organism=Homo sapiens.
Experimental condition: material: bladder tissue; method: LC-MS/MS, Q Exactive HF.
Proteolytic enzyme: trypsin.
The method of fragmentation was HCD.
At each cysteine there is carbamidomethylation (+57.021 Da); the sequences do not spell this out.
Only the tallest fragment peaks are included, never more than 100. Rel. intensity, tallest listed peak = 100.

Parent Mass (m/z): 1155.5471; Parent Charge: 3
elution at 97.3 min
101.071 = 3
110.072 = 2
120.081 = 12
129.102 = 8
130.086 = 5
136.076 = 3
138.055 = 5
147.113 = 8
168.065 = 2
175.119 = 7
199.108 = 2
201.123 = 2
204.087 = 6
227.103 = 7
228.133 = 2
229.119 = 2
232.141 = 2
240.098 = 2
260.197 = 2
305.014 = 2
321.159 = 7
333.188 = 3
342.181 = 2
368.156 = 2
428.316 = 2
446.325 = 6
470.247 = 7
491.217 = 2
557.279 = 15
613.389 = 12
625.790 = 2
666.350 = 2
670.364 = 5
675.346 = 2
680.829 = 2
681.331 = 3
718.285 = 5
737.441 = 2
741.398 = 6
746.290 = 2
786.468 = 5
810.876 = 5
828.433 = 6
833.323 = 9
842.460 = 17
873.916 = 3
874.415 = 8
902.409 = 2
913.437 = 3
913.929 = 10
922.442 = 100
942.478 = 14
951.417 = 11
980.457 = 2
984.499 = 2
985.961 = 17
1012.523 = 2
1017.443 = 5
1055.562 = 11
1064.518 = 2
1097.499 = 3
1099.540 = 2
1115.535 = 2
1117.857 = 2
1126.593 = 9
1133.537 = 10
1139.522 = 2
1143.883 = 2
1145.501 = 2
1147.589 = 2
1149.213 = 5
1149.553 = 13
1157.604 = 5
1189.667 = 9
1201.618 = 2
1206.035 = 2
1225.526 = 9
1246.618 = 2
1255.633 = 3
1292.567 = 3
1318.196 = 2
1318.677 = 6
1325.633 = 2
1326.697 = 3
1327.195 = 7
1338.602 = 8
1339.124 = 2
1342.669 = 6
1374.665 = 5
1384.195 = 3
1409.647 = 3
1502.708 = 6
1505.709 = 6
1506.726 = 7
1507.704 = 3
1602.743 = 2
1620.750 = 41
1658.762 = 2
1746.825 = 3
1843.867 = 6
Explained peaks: y1 +R 175.119, y2 +G 232.141, y3 +T 333.188, y4 +H 470.247, y5 +S 557.279, y6 +I 670.364, y7 +A 741.398, y8 +S 828.433, y9 +N 942.478, y10 +L 1055.562, y11 +A 1126.593, y12 +E 1255.633, y13 +S 1342.669, y14 +C 1502.708, y16 +PF 1746.825, y16++ 873.916, y17 +P 1843.867, y17++ 922.442, y24++ 1338.602, b7 675.346, b10 +ISH 1012.523, b12 +SF 1246.618, b14 +QM 1505.709, b15 +D 1620.750, b15++ 810.876, y13-NH3 1325.633, y17-H2O++ 913.437, y17-NH3++ 913.929, b15-H2O 1602.743, precursor-H2O+++ 1149.213, int. IS 201.123, int. LN 228.133, int. PPF 342.181, int. PPFCSE 718.285, imm. Q 101.071, imm. H 110.072, imm. F 120.081, y16++ 13C 874.415, precursor-H2O+++ 13C 1149.553
Possible sequences:
#1 LGSAFQAISHSFQMDPPFCSEALNSAISHTGR selected as M+1 (probable, 90%)
Molecular formula: C150H227N43O48S2
Theoretical neutral mass: 3462.6085 Da
Bonds covered: 21 of 31
Precursor neutral mass: 3463.619 Da (M+1 peak)
Residues whose order the peaks leave open: L1-A7, S9-H10, S11-F12, Q13-M14, P17-F18